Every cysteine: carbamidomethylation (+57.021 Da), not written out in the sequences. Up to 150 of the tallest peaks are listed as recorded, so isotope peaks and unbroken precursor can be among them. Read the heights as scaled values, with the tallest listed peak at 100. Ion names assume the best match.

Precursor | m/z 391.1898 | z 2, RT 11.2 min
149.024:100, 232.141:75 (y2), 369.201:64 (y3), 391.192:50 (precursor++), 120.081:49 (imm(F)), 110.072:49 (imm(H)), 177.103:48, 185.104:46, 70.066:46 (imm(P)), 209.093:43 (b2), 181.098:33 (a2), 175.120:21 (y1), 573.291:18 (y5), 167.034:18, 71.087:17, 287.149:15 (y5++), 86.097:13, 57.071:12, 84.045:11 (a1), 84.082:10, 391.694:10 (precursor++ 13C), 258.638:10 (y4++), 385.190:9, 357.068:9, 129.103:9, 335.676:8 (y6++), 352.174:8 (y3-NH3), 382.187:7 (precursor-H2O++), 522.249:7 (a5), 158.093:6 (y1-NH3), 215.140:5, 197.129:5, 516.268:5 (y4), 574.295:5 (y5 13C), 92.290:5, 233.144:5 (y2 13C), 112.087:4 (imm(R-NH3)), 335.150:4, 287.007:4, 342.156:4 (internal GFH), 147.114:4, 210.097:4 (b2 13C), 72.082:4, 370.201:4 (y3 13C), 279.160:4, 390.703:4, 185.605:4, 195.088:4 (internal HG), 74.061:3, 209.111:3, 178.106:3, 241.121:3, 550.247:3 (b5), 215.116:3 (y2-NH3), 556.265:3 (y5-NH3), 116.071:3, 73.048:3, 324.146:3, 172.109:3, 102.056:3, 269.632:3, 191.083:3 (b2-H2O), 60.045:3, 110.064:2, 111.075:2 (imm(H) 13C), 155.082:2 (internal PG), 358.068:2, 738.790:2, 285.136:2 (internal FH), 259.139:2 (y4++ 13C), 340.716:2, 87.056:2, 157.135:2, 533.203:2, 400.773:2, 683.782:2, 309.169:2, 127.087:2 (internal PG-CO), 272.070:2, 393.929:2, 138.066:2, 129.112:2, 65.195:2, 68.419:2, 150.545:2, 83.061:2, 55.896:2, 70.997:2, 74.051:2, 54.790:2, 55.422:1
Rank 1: [Gln->pyro-Glu]-QPGFHGR - almost certain, 99%
PTMs: cyclisation to pyroglutamate on the N-terminus
Calculated mass: 780.3667 Da
Precursor error: -2.1 ppm
Bond coverage: 6 of 6
Neutral mass: 780.365 Da

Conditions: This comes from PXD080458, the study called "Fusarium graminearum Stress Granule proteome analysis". Origin (species): Fusarium graminearum. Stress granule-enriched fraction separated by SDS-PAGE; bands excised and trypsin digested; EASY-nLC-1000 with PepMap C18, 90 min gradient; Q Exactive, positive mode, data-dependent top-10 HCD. Recorded for this sample: extract: stress granule-enriched fraction. Proteins were subjected to digestion with trypsin. The instrument was Q Exactive.